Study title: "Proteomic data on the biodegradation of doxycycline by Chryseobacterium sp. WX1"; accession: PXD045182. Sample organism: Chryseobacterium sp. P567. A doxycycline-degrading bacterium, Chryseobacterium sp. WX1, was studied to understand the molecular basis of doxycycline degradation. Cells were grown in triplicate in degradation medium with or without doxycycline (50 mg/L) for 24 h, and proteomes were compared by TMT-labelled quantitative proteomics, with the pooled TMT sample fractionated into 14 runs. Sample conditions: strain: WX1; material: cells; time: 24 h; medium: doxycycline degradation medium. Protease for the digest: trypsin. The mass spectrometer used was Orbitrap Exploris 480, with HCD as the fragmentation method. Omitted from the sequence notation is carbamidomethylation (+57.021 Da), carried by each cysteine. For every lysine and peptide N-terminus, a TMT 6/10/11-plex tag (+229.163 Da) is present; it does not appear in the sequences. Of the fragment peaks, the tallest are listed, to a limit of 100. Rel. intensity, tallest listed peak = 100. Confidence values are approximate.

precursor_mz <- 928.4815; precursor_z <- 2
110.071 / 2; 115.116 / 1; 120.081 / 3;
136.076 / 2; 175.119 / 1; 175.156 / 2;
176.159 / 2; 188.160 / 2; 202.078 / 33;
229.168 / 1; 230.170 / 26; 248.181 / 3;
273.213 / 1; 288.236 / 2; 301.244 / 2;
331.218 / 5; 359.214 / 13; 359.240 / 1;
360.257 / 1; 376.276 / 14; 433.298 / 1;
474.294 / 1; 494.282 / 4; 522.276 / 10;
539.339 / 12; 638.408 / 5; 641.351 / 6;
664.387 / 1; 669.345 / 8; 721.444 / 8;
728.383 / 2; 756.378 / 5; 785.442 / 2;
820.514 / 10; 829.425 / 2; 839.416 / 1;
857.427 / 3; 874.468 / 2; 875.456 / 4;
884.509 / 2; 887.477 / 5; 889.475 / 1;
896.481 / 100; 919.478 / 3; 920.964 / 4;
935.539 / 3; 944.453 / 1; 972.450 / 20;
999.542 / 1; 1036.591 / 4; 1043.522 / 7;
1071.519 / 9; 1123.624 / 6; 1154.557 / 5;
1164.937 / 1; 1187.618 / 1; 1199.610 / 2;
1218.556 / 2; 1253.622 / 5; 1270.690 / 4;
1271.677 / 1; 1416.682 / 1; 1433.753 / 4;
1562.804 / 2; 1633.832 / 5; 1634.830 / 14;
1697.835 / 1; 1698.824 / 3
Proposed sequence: EYFSTDVM[Oxidation]VYK
Estimated confidence: confident
Also possible: none
Molecular formula: C80[13C]8H132N14[15N]2O25S; Precursor error: +0.3 ppm; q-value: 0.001; Measured neutral mass: 1854.948 Da; Residues whose order the peaks leave open: none
Annotated peaks: y1 = 376.28, y2 = 539.34, y3 = 638.41, y4 = 785.44, y5 = 884.51, y6 = 999.54, y8 = 1187.62, b1 = 359.21, b2 = 522.28, b3 = 669.35, b4 = 756.38, b5 = 857.43, b6 = 972.45, b7 = 1071.52, b8 = 1218.56, y4-64 = 721.44, y5-64 = 820.51, y6-64 = 935.54, y7-64 = 1036.59, y8-64 = 1123.62, y9-64 = 1270.69, y10-64 = 1433.75, b5-18 = 839.42, b8-64 = 1154.56, b9-64 = 1253.62, b10-64 = 1416.68, a1 = 331.22, a2 = 494.28, a3 = 641.35, a4 = 728.38, a5 = 829.43, a6 = 944.45, a7 = 1043.52, precursor-64^2+ = 896.48, precursor-18^2+ = 919.48, imm F = 120.08, imm Y = 136.08, whole tag = 230.17